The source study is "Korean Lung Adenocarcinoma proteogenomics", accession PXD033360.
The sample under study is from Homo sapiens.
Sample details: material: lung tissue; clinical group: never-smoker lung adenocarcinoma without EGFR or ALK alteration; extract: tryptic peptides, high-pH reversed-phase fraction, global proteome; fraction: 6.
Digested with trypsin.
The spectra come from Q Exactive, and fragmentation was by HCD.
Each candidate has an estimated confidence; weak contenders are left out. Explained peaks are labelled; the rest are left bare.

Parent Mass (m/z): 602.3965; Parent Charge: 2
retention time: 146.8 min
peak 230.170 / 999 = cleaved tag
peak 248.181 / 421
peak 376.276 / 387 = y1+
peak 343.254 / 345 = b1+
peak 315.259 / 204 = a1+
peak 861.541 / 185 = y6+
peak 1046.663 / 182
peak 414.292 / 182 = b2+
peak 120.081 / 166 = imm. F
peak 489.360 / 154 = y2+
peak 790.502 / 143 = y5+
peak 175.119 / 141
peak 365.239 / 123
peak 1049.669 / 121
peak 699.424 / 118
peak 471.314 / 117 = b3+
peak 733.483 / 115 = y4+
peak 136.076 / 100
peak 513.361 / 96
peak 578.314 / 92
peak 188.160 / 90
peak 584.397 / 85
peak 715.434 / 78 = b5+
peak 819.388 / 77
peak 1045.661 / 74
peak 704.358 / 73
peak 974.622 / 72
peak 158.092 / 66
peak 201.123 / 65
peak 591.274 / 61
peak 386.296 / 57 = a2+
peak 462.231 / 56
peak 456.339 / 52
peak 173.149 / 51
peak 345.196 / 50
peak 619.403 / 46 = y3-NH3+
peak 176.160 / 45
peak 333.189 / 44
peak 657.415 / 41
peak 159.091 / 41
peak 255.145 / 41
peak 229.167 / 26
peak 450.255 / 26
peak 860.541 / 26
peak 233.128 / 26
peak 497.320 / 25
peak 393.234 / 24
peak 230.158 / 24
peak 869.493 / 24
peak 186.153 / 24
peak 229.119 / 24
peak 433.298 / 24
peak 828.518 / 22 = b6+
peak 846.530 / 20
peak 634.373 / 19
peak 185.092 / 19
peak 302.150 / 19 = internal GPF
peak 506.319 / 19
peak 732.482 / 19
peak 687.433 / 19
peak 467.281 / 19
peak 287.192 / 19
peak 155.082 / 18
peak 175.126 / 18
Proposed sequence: [TMT6plex]-LAGPFLK[TMT6plex], 0.90
Elemental formula: C53[13C]8H100N10[15N]2O12 | Intensity explained: 52% | Backbone bonds with an ion: 5 of 6 | Protein's organism: Homo sapiens | Order taken from the database: P4-F5